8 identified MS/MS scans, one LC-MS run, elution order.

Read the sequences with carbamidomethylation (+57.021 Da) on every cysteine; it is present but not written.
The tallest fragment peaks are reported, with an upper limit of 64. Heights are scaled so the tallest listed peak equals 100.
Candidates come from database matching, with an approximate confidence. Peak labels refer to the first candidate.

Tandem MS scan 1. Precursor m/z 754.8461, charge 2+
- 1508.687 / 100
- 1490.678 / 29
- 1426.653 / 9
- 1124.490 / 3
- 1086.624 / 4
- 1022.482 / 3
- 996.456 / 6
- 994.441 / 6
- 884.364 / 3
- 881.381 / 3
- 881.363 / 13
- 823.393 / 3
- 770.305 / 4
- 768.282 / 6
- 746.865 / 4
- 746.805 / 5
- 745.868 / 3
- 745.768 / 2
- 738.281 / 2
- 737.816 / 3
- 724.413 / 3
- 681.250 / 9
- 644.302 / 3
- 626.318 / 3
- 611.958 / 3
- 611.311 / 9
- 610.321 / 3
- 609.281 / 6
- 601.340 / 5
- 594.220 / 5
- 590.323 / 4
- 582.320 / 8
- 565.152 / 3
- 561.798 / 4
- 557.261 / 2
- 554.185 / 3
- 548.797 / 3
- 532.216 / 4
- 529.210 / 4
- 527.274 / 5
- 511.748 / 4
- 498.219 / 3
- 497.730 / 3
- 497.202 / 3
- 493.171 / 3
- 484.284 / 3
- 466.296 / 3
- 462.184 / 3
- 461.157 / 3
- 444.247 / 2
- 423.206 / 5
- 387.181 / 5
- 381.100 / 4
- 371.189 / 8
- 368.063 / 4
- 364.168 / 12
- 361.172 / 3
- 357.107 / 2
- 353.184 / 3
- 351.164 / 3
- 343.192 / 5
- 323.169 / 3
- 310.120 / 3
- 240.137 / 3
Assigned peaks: 364.168 y(3) +CGK, 594.220 y(5) +DD, 681.250 y(6) +S, 768.282 y(7) +S, 881.363 y(8) +L, 994.441 y(9) +I, 497.730 y(9)++, 387.181 b(3) +EKE, 240.137 b(2)-H2O, 498.219 b(4)-NH3, 610.321 b(5)-H2O, 611.311 b(5)-NH3, 1508.687 parent
Interpretation: EKEQILSSDDCGK
Confidence: 99%
Lower-ranked matches: none
Monoisotopic mass: 1507.6824 Da

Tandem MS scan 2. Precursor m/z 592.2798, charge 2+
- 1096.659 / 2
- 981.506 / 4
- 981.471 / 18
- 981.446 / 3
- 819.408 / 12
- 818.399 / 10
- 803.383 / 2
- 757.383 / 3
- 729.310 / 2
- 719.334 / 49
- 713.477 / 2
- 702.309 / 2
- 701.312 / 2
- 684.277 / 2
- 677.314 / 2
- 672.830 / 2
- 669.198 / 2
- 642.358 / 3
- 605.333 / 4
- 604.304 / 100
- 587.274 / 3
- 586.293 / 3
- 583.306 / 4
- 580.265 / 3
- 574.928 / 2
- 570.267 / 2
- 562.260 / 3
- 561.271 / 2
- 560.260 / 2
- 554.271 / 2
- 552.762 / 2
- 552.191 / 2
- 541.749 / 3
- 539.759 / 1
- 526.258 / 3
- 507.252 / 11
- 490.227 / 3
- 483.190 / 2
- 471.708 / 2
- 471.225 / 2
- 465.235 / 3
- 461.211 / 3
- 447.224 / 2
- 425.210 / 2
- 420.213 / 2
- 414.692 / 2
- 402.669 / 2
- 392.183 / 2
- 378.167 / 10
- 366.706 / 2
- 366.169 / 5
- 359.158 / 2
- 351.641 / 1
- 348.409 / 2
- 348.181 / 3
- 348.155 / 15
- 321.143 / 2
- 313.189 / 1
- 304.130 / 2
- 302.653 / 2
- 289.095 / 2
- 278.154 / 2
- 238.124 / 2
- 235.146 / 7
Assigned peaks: 420.213 y(4), 507.252 y(5) +S, 604.304 y(6) +P, 302.653 y(6)++, 719.334 y(7) +D, 818.399 y(8) +V, 981.471 y(9) +Y, 541.749 y(10)++ +T, 366.169 b(3) +TTY, 465.235 b(4) +V, 580.265 b(5) +D, 677.314 b(6) +P, 490.227 y(5)-NH3, 586.293 y(6)-H2O, 587.274 y(6)-NH3, 701.312 y(7)-H2O, 702.309 y(7)-NH3, 348.155 b(3)-H2O, 447.224 b(4)-H2O, 562.260 b(5)-H2O, 378.167 internal-YVD
Interpretation: TTYVDPSGSTR
Confidence: 99%
Lower-ranked matches: none
Monoisotopic mass: 1182.5517 Da

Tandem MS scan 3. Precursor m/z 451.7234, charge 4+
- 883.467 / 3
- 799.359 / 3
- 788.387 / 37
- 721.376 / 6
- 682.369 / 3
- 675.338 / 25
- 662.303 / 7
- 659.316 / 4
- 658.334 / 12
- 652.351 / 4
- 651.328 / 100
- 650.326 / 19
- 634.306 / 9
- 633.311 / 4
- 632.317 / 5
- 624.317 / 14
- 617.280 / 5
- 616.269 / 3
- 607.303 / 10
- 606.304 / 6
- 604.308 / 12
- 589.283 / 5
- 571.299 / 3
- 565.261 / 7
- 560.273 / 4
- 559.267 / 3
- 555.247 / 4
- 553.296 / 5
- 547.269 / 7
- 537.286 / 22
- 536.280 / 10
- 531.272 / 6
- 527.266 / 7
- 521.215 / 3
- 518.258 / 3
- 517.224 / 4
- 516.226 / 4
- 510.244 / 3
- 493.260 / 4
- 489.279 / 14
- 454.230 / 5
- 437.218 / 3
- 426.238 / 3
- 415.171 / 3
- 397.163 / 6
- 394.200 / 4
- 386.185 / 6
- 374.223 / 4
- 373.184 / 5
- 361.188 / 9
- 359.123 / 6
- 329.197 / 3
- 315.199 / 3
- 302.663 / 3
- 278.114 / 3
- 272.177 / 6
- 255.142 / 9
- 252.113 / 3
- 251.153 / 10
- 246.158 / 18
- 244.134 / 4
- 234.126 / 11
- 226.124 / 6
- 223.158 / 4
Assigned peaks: 246.158 y(2) +AR, 361.188 y(3) +D, 489.279 y(4) +K, 604.308 y(5) +D, 675.338 y(6) +A, 565.261 b(10)++
Interpretation: SEDNIVKDDLADKDAR
Confidence: 90%
Lower-ranked matches: none
Monoisotopic mass: 1802.8646 Da

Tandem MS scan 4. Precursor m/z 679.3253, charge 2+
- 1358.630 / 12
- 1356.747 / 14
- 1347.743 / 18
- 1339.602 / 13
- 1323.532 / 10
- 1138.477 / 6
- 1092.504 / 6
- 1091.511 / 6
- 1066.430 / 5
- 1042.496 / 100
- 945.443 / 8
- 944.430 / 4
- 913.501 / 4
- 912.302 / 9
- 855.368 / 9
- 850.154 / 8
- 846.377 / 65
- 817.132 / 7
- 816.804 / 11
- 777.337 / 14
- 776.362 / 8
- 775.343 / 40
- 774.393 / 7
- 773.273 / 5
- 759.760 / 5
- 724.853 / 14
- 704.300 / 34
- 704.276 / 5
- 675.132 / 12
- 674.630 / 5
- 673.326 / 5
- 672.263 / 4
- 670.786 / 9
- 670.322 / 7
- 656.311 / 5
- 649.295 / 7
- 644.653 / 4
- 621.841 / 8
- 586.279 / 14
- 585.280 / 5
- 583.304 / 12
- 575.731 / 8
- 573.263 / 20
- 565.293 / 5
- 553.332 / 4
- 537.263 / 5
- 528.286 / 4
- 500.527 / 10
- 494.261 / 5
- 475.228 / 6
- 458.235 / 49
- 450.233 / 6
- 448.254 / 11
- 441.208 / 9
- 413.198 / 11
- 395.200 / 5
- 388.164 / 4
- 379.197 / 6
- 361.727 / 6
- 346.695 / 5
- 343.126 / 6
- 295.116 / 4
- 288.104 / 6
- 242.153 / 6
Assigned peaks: 458.235 y(4), 573.263 y(5) +D, 704.300 y(6) +M, 775.343 y(7) +A, 846.377 y(8) +A, 945.443 y(9) +V, 1042.496 y(10) +P, 586.279 y(11)++ +E, 413.198 b(4), 583.304 b(6) +VA, 441.208 y(4)-NH3, 494.261 b(5)-H2O, 565.293 b(6)-H2O, 670.322 parent-H2O++
Interpretation: VSEPVAAMDPADR
Confidence: 99%
Lower-ranked matches: none
Monoisotopic mass: 1356.6344 Da

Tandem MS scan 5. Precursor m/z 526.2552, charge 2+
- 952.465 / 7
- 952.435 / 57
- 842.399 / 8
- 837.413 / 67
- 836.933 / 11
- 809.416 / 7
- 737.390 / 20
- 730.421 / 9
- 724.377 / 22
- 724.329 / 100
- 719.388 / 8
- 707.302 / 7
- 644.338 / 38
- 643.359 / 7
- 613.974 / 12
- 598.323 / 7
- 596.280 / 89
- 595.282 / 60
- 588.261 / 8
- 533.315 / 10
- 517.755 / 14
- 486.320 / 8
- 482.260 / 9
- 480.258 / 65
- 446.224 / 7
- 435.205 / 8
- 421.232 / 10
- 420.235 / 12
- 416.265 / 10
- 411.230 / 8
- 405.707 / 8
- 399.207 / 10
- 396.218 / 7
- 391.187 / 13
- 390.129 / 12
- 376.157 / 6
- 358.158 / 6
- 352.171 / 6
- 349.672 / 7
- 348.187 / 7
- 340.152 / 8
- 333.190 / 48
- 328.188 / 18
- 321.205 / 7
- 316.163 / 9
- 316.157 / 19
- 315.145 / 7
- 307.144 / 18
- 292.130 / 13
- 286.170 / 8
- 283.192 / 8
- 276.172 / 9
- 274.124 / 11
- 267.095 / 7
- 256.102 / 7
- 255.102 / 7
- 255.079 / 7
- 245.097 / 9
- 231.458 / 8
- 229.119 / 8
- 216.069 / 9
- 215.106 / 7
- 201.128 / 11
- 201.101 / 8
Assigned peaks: 333.190 y(3) +TGR, 480.258 y(4) +F, 595.282 y(5) +D, 724.329 y(6) +E, 837.413 y(7) +L, 952.435 y(8) +D, 215.106 b(2) +VD, 328.188 b(3) +L, 316.163 y(3)-NH3, 707.302 y(6)-NH3, 229.119 internal-DL
Interpretation: VDLEDFTGR
Confidence: 99%
Lower-ranked matches: none
Monoisotopic mass: 1050.4982 Da

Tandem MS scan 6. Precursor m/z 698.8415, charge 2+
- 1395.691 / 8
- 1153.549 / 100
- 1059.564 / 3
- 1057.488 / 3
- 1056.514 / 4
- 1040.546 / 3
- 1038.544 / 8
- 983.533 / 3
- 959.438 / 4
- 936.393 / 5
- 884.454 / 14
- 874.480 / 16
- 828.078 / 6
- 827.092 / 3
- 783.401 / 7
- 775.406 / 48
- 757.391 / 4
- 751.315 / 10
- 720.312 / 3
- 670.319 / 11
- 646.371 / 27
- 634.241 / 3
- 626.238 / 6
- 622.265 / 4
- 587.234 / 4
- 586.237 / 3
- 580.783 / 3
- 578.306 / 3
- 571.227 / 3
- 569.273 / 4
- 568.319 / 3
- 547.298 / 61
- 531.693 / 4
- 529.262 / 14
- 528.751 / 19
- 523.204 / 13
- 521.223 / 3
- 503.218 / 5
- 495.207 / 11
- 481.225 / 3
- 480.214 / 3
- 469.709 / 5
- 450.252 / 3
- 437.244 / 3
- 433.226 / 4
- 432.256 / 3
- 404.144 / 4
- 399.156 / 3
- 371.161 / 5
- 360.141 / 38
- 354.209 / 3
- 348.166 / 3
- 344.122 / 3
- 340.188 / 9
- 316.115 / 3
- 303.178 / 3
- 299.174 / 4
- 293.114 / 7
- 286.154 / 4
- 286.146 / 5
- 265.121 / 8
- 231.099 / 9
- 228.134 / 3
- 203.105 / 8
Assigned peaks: 303.178 y(2) +QR, 450.252 y(3) +F, 547.298 y(4) +P, 646.371 y(5) +V, 775.406 y(6) +E, 874.480 y(7) +V, 231.099 b(2) +TE, 360.141 b(3) +E, 523.204 b(4) +Y, 622.265 b(5) +V, 751.315 b(6) +E, 286.154 y(2)-NH3, 433.226 y(3)-NH3, 757.391 y(6)-H2O, 203.105 a(2), 495.207 a(4), 265.121 internal-EY-CO, 293.114 internal-EY, 521.223 internal-EEYV
Interpretation: TEEYVEVPFQR
Confidence: 99%
Lower-ranked matches: none
Monoisotopic mass: 1395.6670 Da

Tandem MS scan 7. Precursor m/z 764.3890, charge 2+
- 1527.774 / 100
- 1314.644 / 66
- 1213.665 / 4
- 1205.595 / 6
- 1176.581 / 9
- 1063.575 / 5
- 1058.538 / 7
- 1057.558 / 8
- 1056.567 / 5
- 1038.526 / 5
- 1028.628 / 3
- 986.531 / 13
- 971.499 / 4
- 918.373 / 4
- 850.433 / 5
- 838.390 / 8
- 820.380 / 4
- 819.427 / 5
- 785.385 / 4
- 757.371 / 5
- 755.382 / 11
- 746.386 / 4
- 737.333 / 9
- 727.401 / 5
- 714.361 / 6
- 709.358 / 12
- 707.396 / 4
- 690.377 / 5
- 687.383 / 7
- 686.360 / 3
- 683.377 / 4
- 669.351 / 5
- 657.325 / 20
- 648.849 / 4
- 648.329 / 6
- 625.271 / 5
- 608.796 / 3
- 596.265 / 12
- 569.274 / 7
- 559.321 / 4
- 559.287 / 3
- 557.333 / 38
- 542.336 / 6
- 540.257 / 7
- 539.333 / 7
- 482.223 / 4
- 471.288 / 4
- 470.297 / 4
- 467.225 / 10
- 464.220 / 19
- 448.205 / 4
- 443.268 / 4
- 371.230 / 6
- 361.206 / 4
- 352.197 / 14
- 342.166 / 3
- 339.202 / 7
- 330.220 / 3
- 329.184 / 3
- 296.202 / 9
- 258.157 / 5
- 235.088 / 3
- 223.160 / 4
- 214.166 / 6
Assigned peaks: 464.220 y(4), 690.377 y(6) +II, 819.427 y(7) +E, 1176.581 y(10) +DEL, 657.325 y(11)++ +H, 352.197 b(3) +TLH, 467.225 b(4) +D, 596.265 b(5) +E, 709.358 b(6) +L, 838.390 b(7) +E, 559.287 y(5)-H2O, 648.329 y(11)-H2O++, 820.380 b(7)-H2O, 755.382 parent-H2O++, 1527.774 parent
Interpretation: TLHDELEIIEGMK
Confidence: 99%
Lower-ranked matches: none
Monoisotopic mass: 1526.7650 Da

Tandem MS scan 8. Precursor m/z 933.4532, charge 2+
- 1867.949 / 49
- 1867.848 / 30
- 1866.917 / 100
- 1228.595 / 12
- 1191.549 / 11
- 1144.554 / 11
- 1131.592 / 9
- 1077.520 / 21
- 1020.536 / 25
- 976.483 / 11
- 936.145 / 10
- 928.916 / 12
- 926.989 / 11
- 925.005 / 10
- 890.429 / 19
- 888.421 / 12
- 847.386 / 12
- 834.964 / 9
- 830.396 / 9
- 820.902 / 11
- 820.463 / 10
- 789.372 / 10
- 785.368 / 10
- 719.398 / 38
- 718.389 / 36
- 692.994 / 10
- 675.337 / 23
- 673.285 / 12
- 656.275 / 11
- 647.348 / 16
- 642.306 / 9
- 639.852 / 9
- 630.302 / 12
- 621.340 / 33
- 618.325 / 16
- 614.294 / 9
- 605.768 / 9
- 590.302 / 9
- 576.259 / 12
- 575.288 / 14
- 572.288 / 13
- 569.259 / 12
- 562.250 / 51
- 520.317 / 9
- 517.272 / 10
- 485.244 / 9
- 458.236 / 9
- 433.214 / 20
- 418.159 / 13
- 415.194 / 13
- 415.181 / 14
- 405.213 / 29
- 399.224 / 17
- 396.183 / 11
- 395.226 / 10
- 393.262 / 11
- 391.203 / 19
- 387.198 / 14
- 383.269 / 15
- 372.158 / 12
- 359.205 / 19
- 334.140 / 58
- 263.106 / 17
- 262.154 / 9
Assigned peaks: 621.340 y(5), 718.389 y(6) +P, 976.483 y(8) +EE, 1077.520 y(9) +T, 1191.549 y(10) +N, 263.106 b(2) +FD, 334.140 b(3) +A, 433.214 b(4) +V, 562.250 b(5) +E, 675.337 b(6) +L, 789.372 b(7) +N, 890.429 b(8) +T, 830.396 y(7)-NH3, 415.194 b(4)-H2O, 405.213 a(4), 415.181 internal-DAVE, 572.288 internal-PPMVF
Interpretation: FDAVELNTEEPPMVFK
Confidence: 99%
Lower-ranked matches: none
Monoisotopic mass: 1864.8917 Da

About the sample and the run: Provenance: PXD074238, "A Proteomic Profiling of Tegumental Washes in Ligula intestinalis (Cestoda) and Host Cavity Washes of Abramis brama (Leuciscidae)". Experimental condition: extract: PBS wash with protease inhibitors. The digesting enzyme was trypsin. The mass spectrometer was timsTOF Pro.